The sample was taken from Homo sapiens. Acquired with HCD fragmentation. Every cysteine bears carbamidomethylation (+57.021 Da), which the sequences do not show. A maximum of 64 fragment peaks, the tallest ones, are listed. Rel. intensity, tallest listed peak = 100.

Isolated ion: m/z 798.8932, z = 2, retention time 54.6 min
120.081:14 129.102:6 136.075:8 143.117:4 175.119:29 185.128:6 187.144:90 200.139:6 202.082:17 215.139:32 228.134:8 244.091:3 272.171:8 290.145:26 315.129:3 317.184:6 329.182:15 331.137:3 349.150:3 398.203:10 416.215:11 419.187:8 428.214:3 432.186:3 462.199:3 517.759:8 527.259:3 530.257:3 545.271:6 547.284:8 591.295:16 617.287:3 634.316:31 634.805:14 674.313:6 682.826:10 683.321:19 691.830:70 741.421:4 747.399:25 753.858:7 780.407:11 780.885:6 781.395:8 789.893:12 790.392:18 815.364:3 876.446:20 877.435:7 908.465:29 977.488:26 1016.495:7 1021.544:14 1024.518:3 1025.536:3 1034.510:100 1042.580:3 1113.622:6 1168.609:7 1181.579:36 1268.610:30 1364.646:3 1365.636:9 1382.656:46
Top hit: TINSFGTELSKEDR (0.50); TLNSFGTELSKEDR (0.50)
These differ only by I and L, which have the same mass.
Explained peaks (best match): 1034.510 y9 | 187.144 a2 | 691.830 y12²⁺ | 1382.656 y12 | 1181.579 y10 | 215.139 b2 | 634.316 y5 | 1268.610 y11 | 175.119 y1 | 977.488 y8 | 290.145 y2 | 747.399 y6 | 876.446 y7 | 683.321 y12-NH3²⁺ | 790.392 precursor-H2O²⁺ iso1 | 202.082 NS internal | 591.295 y10²⁺ | 329.182 b3 | 120.081 imm. F | 634.805 y11²⁺ | 789.893 precursor-H2O²⁺ | 416.215 b4 | 398.203 b4-H2O | 682.826 y12-H2O²⁺ | 1365.636 y12-NH3 | 228.134 IN internal | 547.284 y4 | 419.187 y3 | 517.759 y9²⁺ | 1016.495 y9-H2O | 200.139 IN-CO internal | 545.271 b5-H2O | 1364.646 y12-H2O | 349.150 NSF internal | 617.287 y5-NH3 | 530.257 y4-NH3 | 331.137 NSF-H2O internal